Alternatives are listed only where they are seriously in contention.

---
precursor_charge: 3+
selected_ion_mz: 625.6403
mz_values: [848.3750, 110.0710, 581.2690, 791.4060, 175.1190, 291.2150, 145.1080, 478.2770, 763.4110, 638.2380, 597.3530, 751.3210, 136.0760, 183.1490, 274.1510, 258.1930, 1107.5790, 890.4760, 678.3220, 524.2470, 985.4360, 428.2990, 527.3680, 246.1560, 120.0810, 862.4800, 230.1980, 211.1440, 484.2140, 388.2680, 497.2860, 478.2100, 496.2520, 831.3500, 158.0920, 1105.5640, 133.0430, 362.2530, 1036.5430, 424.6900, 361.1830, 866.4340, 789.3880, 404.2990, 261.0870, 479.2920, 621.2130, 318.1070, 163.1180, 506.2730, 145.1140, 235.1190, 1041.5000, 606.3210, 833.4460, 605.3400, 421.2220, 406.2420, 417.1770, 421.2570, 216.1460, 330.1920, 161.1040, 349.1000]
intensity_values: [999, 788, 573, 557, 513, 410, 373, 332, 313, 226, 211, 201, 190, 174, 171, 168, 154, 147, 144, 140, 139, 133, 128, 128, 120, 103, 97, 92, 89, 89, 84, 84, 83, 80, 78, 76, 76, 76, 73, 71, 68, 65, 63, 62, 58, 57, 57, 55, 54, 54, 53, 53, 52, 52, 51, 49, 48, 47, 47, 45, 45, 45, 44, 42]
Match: [+144.1021]-ESYGPLVHPLC[+57.0215]GMDR (confident)
Mods: an iTRAQ 4-plex tag on the N-terminus and carbamidomethylation on C11; Molecular formula: C78[13C]3H127N22[15N]O24S2; Monoisotopic mass: 1873.8937 Da; Source protein: Luteinizing hormone beta (Lhb, A0A571BEL8); Residues: 255-269; Measured neutral mass: 1873.899 Da; Order not shown by the fragments: G12-D14
Peak annotations:
848.3750 y7
110.0710 H immonium
581.2690 b4
791.4060 b6
175.1190 y1
145.1080 cleaved tag
763.4110 a6
638.2380 y5
751.3210 y6
136.0760 Y immonium
183.1490 int. PL-CO
274.1510 b1
890.4760 b7
678.3220 b5
524.2470 b3
985.4360 y8
246.1560 a1
862.4800 a7
211.1440 int. PL
484.2140 y8-H2O++
478.2100 y4
496.2520 a3
831.3500 y7-NH3
158.0920 y1-NH3
133.0430 C(cam) immonium
424.6900 y7++
361.1830 b2
621.2130 y5-NH3
235.1190 int. HP
349.1000 int. C[+57.0215]GM

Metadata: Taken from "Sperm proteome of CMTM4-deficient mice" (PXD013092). The sample is from Mus musculus. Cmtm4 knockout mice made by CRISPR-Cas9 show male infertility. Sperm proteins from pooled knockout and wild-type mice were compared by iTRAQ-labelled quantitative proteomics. The sample: material: sperm; itraq mix: Cmtm4 knockout and wild type. The peptides come from proteins digested with trypsin. The instrument used was Q Exactive.